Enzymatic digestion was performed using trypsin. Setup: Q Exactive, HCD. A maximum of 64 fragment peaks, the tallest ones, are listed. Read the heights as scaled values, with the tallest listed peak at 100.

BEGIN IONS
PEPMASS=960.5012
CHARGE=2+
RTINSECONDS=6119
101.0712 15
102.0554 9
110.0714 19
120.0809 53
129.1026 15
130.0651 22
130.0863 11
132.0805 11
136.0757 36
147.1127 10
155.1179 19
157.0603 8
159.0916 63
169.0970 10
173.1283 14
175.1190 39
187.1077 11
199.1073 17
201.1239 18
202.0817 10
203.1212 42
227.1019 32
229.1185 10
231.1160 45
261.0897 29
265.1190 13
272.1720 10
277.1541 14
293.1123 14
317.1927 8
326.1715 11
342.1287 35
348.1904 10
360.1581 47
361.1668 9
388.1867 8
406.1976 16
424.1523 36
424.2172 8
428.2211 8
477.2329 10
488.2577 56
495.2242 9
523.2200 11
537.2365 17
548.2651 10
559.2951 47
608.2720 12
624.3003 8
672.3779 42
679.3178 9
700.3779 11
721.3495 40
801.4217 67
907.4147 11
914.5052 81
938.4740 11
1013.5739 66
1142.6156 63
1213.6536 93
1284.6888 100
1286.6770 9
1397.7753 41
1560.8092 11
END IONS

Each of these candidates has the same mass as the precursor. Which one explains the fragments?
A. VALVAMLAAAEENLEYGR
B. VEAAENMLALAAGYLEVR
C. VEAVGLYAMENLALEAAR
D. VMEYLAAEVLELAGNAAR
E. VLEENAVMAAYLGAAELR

The answer is D. Looking at matched b and y ions, we get 1 for A, 2 for B, 4 for C, 16 for D and 1 for E.

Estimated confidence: 99%
Identified fragments:
- 1284.6888: y13
- 1213.6536: y12
- 914.5052: y9
- 801.4217: y8
- 1013.5739: y10
- 1142.6156: y11
- 488.2577: y5
- 360.1581: b3
- 559.2951: y6
- 231.1160: b2
- 672.3779: y7
- 203.1212: a2
- 1397.7753: y14
- 175.1190: y1
- 136.0757: imm Y
- 424.1523: int MEY
- 261.0897: int ME
- 201.1239: int EV-CO
- 537.2365: int MEYL
- 406.1976: int EYL
- 293.1123: int EY
- 277.1541: int YL
- 265.1190: int EY-CO
- 523.2200: b4
- 907.4147: b8
- 477.2329: int EYLA
- 348.1904: int YLA
- 229.1185: int EV
- 102.0554: imm E
- 495.2242: a4
- 388.1867: int EYL-H2O
- 317.1927: y3